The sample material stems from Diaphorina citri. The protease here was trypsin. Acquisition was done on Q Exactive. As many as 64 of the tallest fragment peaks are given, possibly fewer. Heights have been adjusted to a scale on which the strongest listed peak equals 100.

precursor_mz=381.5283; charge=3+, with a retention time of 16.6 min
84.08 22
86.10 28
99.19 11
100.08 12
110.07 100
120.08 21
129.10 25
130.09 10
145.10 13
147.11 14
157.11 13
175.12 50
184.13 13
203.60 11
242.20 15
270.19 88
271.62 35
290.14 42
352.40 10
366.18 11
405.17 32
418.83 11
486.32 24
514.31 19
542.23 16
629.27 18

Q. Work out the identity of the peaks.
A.
- 86.10: imm(L/I)
- 110.07: imm(H)
- 120.08: imm(F)
- 157.11: y1-18
- 175.12: y1
- 184.13: b3^2+
- 242.20: a2
- 270.19: b2
- 271.62: y4^2+
- 290.14: y2
- 405.17: y3
- 486.32: a4
- 514.31: b4
- 542.23: y4
- 629.27: y5

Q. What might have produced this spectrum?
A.
* RLPFSHDDR [99%]